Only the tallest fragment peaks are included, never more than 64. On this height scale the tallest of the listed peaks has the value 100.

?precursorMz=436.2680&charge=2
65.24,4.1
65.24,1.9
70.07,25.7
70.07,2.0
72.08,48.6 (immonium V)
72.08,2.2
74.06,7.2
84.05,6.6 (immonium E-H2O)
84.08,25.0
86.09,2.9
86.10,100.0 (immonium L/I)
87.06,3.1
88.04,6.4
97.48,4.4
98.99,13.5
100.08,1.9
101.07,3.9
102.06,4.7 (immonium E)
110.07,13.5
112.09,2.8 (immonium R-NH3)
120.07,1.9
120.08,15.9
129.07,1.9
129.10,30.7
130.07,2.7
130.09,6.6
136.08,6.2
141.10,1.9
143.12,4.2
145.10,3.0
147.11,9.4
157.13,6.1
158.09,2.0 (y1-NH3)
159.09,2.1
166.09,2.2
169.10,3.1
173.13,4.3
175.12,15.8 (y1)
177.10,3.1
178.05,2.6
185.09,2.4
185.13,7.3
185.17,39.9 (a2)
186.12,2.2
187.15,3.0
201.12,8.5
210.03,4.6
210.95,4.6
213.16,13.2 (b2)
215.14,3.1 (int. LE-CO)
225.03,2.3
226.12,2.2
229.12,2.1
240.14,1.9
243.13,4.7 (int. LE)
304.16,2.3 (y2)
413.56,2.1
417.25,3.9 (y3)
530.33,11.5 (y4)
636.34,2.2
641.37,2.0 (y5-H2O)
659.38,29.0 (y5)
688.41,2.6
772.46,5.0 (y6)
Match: VLELIER - outside chance; alternatively VIELLER - outside chance; alternatively VLELLER - outside chance
Neutral mass: 870.521 Da

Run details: Inner skeleton pieces sonicated in urea/bicarbonate, reduced with TCEP, alkylated with iodoacetamide, trypsin digested, desalted on spin columns; label-free nanoLC-MS/MS on a fused silica capillary column with Q Exactive Plus. Sample conditions: organism: Montipora capitata; material: skeletal matrix; treatment: non-bleached. Digest: trypsin. Fragmentation: HCD.